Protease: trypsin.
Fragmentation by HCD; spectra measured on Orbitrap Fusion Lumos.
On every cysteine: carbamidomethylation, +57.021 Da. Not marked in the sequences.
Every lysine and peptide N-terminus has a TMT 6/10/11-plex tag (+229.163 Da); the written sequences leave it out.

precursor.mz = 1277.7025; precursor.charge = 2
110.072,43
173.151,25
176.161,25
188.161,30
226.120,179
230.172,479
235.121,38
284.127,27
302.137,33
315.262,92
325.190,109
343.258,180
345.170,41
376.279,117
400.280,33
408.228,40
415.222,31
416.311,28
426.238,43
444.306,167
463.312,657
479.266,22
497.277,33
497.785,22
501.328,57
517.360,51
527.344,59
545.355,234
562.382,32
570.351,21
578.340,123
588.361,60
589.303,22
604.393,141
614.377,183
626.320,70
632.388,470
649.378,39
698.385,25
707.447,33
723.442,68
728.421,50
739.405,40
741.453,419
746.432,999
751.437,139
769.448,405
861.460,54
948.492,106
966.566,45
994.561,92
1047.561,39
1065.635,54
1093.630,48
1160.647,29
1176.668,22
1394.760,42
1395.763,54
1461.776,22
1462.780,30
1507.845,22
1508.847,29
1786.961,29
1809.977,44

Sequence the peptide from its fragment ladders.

The neutral mass is 2553.390 Da for the 2+ precursor at m/z 1277.7025.

The y-ion series, read from the C-terminus, with a start of 19.018 (water plus a proton):
y1 376.279: +357.261 = K(+229.16)
y2 463.312: +87.033 = S
y3 578.340: +115.028 = D
y4 649.378: +71.038 = A
y5 746.432: +97.054 = P
y6 861.460: +115.028 = D
y7 948.492: +87.032 = S
y8 1047.561: +99.069 = V
y9 1160.647: +113.086 = L/I
y(n) 1461.776: +301.129 = an open gap
MH+ exceeds the last y ion by 1092.62, corresponding to an open gap

b fragments, read from the N-terminus, starting with one proton (1.007):
b1 343.258: +342.251 = L/I with the terminal +229.16
b2 444.306: +101.048 = T
b3 545.355: +101.049 = T
b4 632.388: +87.033 = S
b5 769.448: +137.060 = H
b7 994.561: +225.113 = a gap that could be P + Q
b8 1093.630: +99.069 = V
b(n) 1394.760: +301.130 = an open gap
b(n) 1507.845: +113.085 = L/I

Together the steps give LTTSH[gap 225.113]V[gap 301.130]LVSDPADSK, with each open stretch written as its mass. L = Leu or Ile.

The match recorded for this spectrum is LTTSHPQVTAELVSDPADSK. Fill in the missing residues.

PQ accounts for the 225.113 gap (calc. 225.111).
TAE accounts for the 301.130 gap (calc. 301.127).
Its calculated mass is 2553.369 Da, and the precursor gives 2553.390.

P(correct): 0.99
Assigned peaks:
immonium H: 110.072
internal PQ: 226.120
cleaved tag: 230.172
internal HP: 235.121
internal DPA: 284.127
internal TAE: 302.137
a1+: 315.262
internal PQV: 325.190
b1+: 343.258
y1+: 376.279
internal TAEL: 415.222
a2+: 416.311
internal PQVT: 426.238
b2+: 444.306
y2+: 463.312
internal PQVTA: 497.277
a3+: 517.360
b3-H2O+: 527.344
b3+: 545.355
y3+: 578.340
a4+: 604.393
b4-H2O+: 614.377
internal PQVTAE: 626.320
b4+: 632.388
y4+: 649.378
y5-H2O+: 728.421
a5+: 741.453
y5+: 746.432
b5-H2O+: 751.437
b5+: 769.448
y6+: 861.460
y7+: 948.492
a7+: 966.566
b7+: 994.561
y8+: 1047.561
a8+: 1065.635
b8+: 1093.630
y9+: 1160.647
b9-H2O+: 1176.668
b11+: 1394.760
b11+ M+1: 1395.763
y12+: 1461.776
y12+ M+1: 1462.780
b12+: 1507.845
b12+ M+1: 1508.847